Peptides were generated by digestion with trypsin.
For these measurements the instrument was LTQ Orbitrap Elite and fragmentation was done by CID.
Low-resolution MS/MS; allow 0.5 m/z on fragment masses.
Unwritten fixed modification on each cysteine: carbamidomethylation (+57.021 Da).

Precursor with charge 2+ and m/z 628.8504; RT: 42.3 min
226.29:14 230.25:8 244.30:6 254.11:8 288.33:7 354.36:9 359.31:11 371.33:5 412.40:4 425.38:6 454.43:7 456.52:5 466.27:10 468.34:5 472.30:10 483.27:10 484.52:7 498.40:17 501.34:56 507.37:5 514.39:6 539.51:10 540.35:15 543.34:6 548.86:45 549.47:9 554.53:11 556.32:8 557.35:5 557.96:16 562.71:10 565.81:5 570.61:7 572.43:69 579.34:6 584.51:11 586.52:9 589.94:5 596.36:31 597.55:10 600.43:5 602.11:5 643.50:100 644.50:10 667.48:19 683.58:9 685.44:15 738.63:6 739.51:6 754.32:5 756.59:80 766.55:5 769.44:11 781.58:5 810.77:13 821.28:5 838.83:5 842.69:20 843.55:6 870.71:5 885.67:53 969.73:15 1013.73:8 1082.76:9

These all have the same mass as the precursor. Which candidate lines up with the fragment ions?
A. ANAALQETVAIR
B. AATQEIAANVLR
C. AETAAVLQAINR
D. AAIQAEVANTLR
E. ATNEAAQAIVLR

AATQEIAANVLR (B). Tally of matched b and y ions: 4 for A, 14 for B, 2 for C, 8 for D and 5 for E.

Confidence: very strong, 99%
Labelled peaks: y2 = 288.33, y5 = 572.43, y6 = 643.50, y7 = 756.59, y8 = 885.67, y9 = 1013.73, y9++ = 507.37, y10++ = 557.96, b3 = 244.30, b7 = 685.44, b10 = 969.73, b11 = 1082.76, y5-H2O = 554.53, y9-H2O++ = 498.40, y10-H2O++ = 548.86, y11-H2O++ = 584.51, b3-H2O = 226.29, b4-H2O = 354.36, b5-H2O = 483.27, b6-H2O = 596.36, b7-H2O = 667.48, b5 or y4 = 501.34, b6-H2O 13C = 597.55, y6 13C = 644.50